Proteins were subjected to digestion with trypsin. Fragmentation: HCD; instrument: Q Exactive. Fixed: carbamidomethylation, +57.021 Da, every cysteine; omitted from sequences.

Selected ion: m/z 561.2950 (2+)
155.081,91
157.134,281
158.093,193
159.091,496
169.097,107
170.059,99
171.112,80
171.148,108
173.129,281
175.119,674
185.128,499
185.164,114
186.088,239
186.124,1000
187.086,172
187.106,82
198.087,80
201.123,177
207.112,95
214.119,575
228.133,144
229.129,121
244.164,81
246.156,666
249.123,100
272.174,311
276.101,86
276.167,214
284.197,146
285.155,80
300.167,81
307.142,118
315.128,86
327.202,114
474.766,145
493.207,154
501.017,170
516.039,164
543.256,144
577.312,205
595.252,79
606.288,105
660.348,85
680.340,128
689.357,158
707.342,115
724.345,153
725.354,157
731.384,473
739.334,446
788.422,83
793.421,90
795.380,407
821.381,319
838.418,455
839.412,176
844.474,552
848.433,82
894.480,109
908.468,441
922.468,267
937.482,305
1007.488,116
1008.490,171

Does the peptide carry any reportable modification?
Yes, oxidation on M5.

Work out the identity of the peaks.
175.119 y1 +R
272.174 y2 +P
577.312 y5 +SFA
724.345 y6 +M[Oxidation]
795.380 y7 +A
908.468 y8 +I
214.119 b2 +NV
327.202 b3 +I
158.093 y1-NH3
660.348 y6-CH4SO
731.384 y7-CH4SO
186.124 a2
284.197 int(VIA)

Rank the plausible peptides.
NVIAM[Oxidation]SFAPR
Assignment confidence: 99%
Competing matches: n/a

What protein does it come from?
Methyltransferase (LOC104222501, A0A1U7WCT7, Nicotiana sylvestris), residues 228 to 237; it is shared, with other genes numbering 7.

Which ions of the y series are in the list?
y1, y2, y5, y6, y7 and y8.

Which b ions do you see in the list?
b2 and b3.

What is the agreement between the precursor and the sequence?
Taking 561.2922 as the calculated m/z, the error equals +4.9 ppm.